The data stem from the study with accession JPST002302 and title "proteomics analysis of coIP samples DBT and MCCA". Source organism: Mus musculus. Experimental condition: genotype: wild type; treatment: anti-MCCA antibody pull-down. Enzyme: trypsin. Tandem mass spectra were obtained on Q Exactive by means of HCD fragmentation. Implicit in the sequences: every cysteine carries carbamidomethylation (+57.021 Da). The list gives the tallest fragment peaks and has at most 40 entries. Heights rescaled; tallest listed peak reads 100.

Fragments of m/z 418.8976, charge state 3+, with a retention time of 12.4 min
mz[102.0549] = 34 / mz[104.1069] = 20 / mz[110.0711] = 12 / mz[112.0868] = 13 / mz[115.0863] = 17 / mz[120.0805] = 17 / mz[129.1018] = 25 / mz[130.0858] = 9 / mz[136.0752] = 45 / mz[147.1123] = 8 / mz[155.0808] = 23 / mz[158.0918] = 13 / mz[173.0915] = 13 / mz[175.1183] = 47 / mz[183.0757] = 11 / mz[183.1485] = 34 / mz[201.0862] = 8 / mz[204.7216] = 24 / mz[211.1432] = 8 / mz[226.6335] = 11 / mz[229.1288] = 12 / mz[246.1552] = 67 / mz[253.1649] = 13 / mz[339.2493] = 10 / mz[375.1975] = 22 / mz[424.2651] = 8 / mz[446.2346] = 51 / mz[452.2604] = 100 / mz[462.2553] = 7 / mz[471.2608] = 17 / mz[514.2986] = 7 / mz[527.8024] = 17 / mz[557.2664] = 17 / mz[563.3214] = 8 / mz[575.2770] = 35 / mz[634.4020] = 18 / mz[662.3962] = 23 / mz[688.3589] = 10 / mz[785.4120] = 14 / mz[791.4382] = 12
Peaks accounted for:
  175.1183 y1
  246.1552 y2
  375.1975 y3
  446.2346 y4
  575.2770 y5
  688.3589 y6
  785.4120 y7
  471.2608 y8^2+
  527.8024 y9^2+
  563.3214 y10^2+
  201.0862 b2
  158.0918 y1-NH3
  229.1288 y2-NH3
  557.2664 y5-H2O
  462.2553 y8-H2O^2+
  183.0757 b2-H2O
  452.2604 b4-H2O
  226.6335 b4-H2O^2+
  662.3962 b6-H2O
  791.4382 b7-H2O
  102.0549 a1
  173.0915 a2
  183.1485 internal PL-CO
  211.1432 internal PL
  112.0868 R-NH3 immonium
Assignment: EALRPLEAEAR
Confidence: confident
Not ruled out: none close
Elemental formula: C53H91N17O18
Theoretical neutral mass: 1253.6728 Da
Error: -1.5 ppm
Intensity explained: 70%
Backbone bonds with an ion: 10 of 10
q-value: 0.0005
Protein's organism: Mus musculus
Observed mass: 1253.671 Da
Residues the ladder does not order: none